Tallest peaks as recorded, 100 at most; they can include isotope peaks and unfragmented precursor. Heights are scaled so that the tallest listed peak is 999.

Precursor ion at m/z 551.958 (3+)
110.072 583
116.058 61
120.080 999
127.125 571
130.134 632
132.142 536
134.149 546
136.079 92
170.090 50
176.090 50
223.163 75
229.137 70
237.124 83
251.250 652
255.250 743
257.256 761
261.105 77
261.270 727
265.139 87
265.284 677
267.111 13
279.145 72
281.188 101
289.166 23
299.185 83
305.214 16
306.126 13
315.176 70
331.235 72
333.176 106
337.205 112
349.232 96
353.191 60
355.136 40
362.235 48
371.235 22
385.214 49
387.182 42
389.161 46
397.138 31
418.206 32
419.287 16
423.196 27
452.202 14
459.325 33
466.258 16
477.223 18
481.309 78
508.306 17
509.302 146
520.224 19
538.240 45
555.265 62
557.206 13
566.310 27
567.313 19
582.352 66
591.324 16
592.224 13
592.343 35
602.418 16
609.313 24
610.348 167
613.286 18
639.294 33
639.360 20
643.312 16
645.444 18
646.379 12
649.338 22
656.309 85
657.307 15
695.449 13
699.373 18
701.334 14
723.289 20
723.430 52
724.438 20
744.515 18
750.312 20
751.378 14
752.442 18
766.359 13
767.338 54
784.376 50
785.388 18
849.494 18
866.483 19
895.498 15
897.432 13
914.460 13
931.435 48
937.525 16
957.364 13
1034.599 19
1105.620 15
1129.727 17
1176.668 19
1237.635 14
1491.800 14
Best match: (tmtpro)-GFTLFQTHENR (high, 99%)
Formula: C68[13C]7H113N19[15N]2O21
Calculated monoisotopic mass: 1652.8595 Da
Bond coverage: 9 of 10
Source protein: dual-specificity kinase (Clk3, A0A8C2MV78)
Protein positions: 520-530
Order taken from the database: N10-R11
Fragment ions:
mz,ion
120.080,imm. F
130.134,tag reporter
110.072,imm. H
127.125,tag reporter
134.149,tag reporter
132.142,tag reporter
610.348,b3+
509.302,b2+
656.309,y5+
481.309,a2+
582.352,a3+
555.265,y4+
767.338,y6-NH3+
723.430,b4+
784.376,y6+
362.235,b1+
931.435,y7+
538.240,y4-NH3+
592.343,b3-H2O+
639.294,y5-NH3+
418.206,y3+
289.166,y2+
724.438,b4+ isotope
305.214,intact tag
657.307,y5+ isotope
766.359,y6-H2O+

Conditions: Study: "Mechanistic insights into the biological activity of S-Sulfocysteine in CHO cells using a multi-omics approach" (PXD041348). The sample material stems from Cricetulus griseus. The sample was digested using trypsin. Note that the instrument was timsTOF Pro.